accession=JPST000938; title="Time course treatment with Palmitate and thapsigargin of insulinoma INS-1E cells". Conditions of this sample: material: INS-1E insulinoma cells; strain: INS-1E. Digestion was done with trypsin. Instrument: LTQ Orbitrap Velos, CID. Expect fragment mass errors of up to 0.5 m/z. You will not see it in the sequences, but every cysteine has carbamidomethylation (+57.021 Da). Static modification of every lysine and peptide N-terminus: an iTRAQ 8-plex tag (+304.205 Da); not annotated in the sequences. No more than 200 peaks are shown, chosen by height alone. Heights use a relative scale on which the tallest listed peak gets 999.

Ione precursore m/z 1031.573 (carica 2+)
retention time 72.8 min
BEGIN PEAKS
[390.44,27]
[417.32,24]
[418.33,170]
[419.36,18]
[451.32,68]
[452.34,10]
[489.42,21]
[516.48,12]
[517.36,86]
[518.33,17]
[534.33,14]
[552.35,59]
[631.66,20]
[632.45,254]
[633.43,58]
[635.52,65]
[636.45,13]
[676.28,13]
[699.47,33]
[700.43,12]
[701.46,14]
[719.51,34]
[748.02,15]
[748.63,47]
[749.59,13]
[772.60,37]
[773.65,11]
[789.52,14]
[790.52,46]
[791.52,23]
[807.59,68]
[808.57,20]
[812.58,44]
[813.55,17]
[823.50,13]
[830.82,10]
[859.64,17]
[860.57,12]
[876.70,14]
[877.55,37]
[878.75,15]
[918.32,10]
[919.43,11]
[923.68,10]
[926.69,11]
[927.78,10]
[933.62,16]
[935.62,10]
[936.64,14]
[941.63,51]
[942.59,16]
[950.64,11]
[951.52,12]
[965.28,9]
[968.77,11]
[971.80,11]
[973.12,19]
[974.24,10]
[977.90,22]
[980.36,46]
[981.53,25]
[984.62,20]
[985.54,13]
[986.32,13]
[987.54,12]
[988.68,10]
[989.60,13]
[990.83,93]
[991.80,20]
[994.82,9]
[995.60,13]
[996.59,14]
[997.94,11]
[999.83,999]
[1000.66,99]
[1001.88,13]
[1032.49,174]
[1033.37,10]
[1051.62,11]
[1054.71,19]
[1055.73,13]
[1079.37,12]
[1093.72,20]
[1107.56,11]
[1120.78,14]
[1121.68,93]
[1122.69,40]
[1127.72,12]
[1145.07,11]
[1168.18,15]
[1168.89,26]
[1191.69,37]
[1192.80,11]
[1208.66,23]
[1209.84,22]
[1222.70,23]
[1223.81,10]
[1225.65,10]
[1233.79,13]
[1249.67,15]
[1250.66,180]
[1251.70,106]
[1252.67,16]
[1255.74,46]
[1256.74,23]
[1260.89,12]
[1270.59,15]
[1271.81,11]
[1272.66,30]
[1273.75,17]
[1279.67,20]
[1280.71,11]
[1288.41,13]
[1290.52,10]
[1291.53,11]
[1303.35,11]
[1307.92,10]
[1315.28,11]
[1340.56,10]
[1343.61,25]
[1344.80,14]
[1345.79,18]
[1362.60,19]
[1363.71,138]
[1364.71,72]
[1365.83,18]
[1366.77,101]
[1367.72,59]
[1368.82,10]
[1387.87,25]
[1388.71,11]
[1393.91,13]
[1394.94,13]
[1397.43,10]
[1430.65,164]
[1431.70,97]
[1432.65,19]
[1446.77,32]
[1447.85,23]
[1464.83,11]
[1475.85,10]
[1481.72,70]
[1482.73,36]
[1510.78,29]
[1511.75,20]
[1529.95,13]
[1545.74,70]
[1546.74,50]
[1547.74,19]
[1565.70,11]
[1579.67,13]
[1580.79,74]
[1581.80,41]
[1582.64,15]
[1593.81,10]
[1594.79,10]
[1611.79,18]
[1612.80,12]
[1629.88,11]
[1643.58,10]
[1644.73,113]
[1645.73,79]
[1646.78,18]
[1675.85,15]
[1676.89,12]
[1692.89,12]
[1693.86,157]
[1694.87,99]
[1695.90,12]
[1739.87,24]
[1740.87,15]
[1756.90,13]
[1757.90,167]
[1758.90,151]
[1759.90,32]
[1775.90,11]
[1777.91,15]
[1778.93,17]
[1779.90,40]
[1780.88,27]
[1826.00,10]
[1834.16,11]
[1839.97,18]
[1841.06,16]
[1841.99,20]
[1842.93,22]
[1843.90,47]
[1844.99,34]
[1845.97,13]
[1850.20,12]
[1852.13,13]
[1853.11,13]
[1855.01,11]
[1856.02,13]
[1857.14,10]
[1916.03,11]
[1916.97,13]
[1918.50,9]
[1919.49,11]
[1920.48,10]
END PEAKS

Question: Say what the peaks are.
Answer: y_1 451.32, y_2 552.35, y_3 699.47, y_4 812.58, y_5 941.63, y_7 1272.66, y_9 1430.65, y_10 1545.74, y_11 1644.73, b_1 418.33, b_2 517.36, b_3 632.45, b_4 719.51, b_5 790.52, b_7 1121.68, b_8 1250.66, b_9 1363.71, b_10 1510.78, y_7-NH3 1255.74, a_1 390.44, a_2 489.42, a_7 1093.72, a_8 1222.70, b_1 isotope 419.36, y_1 isotope 452.34, b_2 isotope 518.33, b_3 isotope 633.43, y_3 isotope 700.43, b_5 isotope 791.52, y_4 isotope 813.55, y_5 isotope 942.59, b_7 isotope 1122.69, b_8 isotope 1251.70, y_7-NH3 isotope 1256.74, y_7 isotope 1273.75, b_9 isotope 1364.71, y_9 isotope 1431.70, b_10 isotope 1511.75, y_10 isotope 1546.74, y_11 isotope 1645.73

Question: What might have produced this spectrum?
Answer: LVDSAW(diox)LEIM(ox)TK, fairly confident

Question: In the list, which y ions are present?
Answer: y1, y2, y3, y4, y5, y7, y9, y10 and y11.

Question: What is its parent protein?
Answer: Tyrosine-protein kinase BAZ1B (Baz1b, A6J0E2, Rattus norvegicus), residues 102 to 113.

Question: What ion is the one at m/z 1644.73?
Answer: The signal at m/z 1644.73 is annotated y_11: the last 11 residues (VDSAWLEIMTK), charge 1+.

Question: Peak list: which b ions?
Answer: b1, b2, b3, b4, b5, b7, b8, b9 and b10.